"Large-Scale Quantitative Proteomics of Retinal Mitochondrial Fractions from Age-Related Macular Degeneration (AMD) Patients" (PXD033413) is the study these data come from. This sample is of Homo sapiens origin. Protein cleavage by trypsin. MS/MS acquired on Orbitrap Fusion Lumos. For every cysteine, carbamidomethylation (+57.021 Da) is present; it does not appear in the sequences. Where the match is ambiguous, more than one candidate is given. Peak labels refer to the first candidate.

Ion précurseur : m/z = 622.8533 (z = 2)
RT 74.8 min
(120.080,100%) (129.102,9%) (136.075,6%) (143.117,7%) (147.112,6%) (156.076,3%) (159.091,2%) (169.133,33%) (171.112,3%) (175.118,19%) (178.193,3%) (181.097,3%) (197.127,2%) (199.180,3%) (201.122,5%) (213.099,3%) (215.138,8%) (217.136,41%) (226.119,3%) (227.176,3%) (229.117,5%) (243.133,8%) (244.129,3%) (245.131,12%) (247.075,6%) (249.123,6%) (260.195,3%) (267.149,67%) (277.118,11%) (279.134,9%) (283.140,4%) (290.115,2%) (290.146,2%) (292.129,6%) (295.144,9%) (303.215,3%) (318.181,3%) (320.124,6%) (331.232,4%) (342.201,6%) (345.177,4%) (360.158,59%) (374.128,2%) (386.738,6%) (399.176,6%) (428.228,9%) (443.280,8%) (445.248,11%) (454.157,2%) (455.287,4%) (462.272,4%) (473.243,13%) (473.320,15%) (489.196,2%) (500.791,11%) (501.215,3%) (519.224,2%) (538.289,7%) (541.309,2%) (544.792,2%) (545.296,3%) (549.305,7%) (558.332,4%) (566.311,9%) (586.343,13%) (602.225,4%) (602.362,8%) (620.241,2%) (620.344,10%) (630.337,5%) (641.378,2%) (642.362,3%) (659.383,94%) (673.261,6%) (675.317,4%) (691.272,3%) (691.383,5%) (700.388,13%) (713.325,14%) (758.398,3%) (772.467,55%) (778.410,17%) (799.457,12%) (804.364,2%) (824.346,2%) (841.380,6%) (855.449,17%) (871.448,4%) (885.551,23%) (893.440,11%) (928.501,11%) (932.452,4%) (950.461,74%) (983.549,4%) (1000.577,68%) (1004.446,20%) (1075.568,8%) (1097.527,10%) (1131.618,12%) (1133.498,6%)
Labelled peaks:
* 175.118 = y1
* 217.136 = a2
* 245.131 = b2
* 303.215 = y2
* 342.201 = internal DLL
* 360.158 = b3
* 386.738 = y7²⁺
* 443.280 = y8²⁺
* 445.248 = a4
* 473.243 = b4
* 473.320 = y4
* 500.791 = y9²⁺
* 566.311 = y10²⁺
* 602.362 = y5
* 641.378 = y6-H2O
* 642.362 = y6-NH3
* 659.383 = y6
* 772.467 = y7
* 885.551 = y8
* 983.549 = y9-NH3
* 1000.577 = y9
* 1131.618 = y10
Proposed peptide: LMDLLGEGLKR [almost certain, 99%]
Modifications: none
Molecular formula: C54H97N15O16S
Theoretical neutral mass: 1243.6958 Da
Explained intensity: 40%
Cleavages seen: 9 of 10
Source protein: Arginine--tRNA ligase, cytoplasmic (RARS1, P54136)
Taxon: Homo sapiens
Neutral mass: 1243.692 Da
Stretches of unproven order: G8-L9
Likely also present: FFGDSAASMAIK (2+), giving y1 147.112, y2 260.195, b2 295.144, y3 331.232, y4 462.272, y5 549.305, y6 620.344, y7 691.383, y8 778.410, y9 893.440, y10 950.461, y11 1097.527